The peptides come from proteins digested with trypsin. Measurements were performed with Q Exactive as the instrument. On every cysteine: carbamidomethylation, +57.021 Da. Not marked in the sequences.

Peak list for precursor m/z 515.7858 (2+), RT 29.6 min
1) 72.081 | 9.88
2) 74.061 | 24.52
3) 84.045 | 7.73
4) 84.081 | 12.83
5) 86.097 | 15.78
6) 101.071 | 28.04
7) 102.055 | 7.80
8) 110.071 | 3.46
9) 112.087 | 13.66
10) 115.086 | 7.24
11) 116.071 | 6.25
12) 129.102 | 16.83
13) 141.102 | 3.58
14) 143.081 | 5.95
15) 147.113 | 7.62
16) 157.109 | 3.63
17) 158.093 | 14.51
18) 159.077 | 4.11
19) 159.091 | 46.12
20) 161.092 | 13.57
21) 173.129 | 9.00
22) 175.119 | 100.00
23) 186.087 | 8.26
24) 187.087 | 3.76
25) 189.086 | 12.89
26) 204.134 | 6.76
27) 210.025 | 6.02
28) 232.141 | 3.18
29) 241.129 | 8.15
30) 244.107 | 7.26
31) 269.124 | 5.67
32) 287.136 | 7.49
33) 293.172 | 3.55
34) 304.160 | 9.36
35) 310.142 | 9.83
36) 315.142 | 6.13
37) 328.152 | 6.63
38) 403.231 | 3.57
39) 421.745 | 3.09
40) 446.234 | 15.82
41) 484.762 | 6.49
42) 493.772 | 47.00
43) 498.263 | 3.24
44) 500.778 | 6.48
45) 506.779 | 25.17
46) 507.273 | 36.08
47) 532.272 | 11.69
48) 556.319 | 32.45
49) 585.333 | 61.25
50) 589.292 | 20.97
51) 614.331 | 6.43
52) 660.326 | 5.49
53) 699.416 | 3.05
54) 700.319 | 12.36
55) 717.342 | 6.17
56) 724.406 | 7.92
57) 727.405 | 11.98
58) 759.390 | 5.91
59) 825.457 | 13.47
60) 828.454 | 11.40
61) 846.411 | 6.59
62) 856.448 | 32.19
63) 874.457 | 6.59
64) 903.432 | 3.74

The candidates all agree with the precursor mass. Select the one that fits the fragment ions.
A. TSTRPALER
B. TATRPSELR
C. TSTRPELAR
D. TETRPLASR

A, namely TSTRPALER. Totals of matched b and y ions: 9 for A, 3 for B, 7 for C and 3 for D.

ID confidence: very high, 99%
Fragment assignments: y1 (175.119), y2 (304.160), y5 (585.333), y5 2+ (293.172), y7 2+ (421.745), b2 (189.086), b4 (446.234), b7 (727.405), b8 (856.448), y1-H2O (157.109), y1-NH3 (158.093), y2-NH3 (287.136), y6-NH3 (724.406), y7-NH3 (825.457), a1 (74.061), a2 (161.092), a7 (699.416), a8 (828.454), parent-H2O 2+ (506.779), parent-NH3 2+ (507.273), imm. E-H2O (84.045), imm. L/I (86.097), imm. E (102.055), imm. R-NH3 (112.087)